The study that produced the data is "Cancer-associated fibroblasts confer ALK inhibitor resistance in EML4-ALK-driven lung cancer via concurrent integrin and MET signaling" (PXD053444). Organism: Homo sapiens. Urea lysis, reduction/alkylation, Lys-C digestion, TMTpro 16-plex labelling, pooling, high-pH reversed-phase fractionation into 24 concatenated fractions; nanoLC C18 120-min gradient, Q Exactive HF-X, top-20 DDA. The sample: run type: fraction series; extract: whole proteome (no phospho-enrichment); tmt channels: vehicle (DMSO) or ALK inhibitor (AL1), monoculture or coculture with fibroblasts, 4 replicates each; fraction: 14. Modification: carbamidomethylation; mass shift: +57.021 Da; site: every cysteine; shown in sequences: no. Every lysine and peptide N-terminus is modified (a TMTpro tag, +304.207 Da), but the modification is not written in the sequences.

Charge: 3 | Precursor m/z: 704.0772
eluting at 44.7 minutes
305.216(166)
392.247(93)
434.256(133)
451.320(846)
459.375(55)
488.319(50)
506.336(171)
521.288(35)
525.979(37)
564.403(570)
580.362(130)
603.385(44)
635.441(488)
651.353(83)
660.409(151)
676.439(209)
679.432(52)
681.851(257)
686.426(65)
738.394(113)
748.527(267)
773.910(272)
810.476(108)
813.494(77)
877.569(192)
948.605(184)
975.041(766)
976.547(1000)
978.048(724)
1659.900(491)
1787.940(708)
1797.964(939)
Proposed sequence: ESQRSGNVAELALK (0.99)
Formula: C78[13C]14H158N22[15N]4O29
Precursor neutral mass: 2109.210 Da
Fragment ions:
- y1, 451.320
- y2, 564.403
- y3, 635.441
- y4, 748.527
- y5, 877.569
- y6, 948.605
- b1, 434.256
- b2, 521.288
- b10++, 681.851
- b11++, 738.394
- b12++, 773.910
- b13, 1659.900
- intact tag, 305.216